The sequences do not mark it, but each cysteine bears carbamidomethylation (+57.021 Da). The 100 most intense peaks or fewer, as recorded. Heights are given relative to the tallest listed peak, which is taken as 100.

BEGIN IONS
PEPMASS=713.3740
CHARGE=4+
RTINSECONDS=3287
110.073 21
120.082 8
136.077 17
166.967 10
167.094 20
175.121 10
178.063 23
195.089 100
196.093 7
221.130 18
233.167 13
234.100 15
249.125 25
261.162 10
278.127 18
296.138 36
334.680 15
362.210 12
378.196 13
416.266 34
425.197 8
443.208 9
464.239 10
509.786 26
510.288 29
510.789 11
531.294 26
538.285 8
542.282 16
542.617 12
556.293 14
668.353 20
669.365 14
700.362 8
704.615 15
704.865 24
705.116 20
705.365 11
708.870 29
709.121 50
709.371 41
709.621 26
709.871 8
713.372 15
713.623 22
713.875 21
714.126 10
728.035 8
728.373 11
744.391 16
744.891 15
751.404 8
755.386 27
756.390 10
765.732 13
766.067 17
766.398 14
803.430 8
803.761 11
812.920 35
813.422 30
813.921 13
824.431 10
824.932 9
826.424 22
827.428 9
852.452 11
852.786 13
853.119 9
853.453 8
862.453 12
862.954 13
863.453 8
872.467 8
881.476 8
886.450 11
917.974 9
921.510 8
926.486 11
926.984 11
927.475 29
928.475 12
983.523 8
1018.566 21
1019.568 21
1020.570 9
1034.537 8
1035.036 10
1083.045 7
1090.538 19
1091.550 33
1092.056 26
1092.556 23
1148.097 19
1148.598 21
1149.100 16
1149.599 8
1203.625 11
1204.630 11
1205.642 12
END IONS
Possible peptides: {"HTFIINCIQVHGQVLYTASHDGALR": "99%"}
Theoretical neutral mass: 2849.4395 Da | Mass error: +9.6 ppm | Intensity explained: 60% | Backbone bonds with an ion: 13 of 24 | Protein: WD repeat-containing protein 86 (WDR86, Q86TI4) | Residues: 314-338 | Order not fixed by the main ion series: H1-I8, G12-V14, G22-L24
Fragment annotation: {"195.089": "int HG", "709.121": "precursor-NH3++++", "709.371": "b6-NH3", "296.138": "int ASH", "812.920": "y15++", "416.266": "y4", "813.422": "y15++ isotope", "927.475": "y9", "708.870": "precursor-H2O++++", "755.386": "y7", "531.294": "y5", "249.125": "int TF", "826.424": "y8", "713.623": "precursor++++ isotope", "713.875": "precursor++++ 2nd isotope", "110.073": "immonium H", "167.094": "int HG-CO", "668.353": "y6", "1090.538": "y10", "278.127": "int ASH-H2O", "221.130": "int TF-CO", "136.077": "immonium Y", "542.282": "y15+++", "744.391": "y14++", "713.372": "precursor++++", "744.891": "y14++ isotope", "334.680": "y6++", "233.167": "int FI-CO", "378.196": "y7++", "813.921": "y15++ 2nd isotope", "862.954": "y16++ isotope", "542.617": "y15+++ isotope", "1205.642": "y11 2nd isotope", "862.453": "y16++", "362.210": "int TFI", "928.475": "y9 isotope", "1204.630": "y11 isotope", "926.984": "y17++ isotope", "926.486": "y17++", "1203.625": "y11", "756.390": "y7 isotope", "261.162": "int FI", "714.126": "precursor++++ 3rd isotope", "464.239": "y9++", "175.121": "y1", "824.431": "b14++", "827.428": "y8 isotope", "917.974": "y17-NH3++", "824.932": "b14++ isotope", "120.082": "immonium F", "872.467": "b15-NH3++", "863.453": "y16++ 2nd isotope", "196.093": "int HG isotope"}

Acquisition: The biological source of the sample is Homo sapiens. Fragmentation | HCD.